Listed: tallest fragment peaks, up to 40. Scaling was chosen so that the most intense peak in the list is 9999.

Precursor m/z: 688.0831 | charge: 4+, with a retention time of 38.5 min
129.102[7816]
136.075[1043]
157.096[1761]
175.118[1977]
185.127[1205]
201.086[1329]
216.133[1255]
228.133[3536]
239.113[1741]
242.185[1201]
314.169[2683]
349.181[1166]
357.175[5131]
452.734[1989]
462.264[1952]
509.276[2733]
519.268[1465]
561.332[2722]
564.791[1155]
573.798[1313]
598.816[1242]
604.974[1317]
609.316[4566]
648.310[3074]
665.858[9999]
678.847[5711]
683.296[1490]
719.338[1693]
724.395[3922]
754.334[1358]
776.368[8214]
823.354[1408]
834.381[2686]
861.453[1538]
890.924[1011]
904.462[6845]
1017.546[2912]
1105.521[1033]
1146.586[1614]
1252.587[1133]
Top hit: HTTDLDASKITQ[+0.9840]GQFDEHYVLSSR, probability 0.95
PTMs: deamidation on Q12
Molecular formula: C118H181N33O43
Monoisotopic mass: 2748.2991 Da
Bond coverage: 14 of 23
Source protein: Creatine kinase S-type, mitochondrial (CKMT2, P17540)
Taxon: Homo sapiens
Observed mass: 2748.303 Da
Fragment assignments: {"136.075": "imm Y", "175.118": "y1", "239.113": "b2", "349.181": "y3", "462.264": "y4", "561.332": "y5", "648.310": "b12-NH3^2+", "683.296": "b6", "719.338": "y12^2+", "724.395": "y6", "754.334": "b7", "823.354": "b8-H2O", "834.381": "y14^2+", "861.453": "y7", "890.924": "y15^2+", "1105.521": "y9", "1252.587": "y10"}

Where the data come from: Species of origin: Homo sapiens. Sample details: clinical group: histologically normal; time: fetal; material: heart; extract: basic reversed-phase peptide fractionation; method: basic reversed-phase fractionation, LTQ Orbitrap Elite; fraction: 19. Proteins were cut into peptides with trypsin. Which fragmentation method? HCD.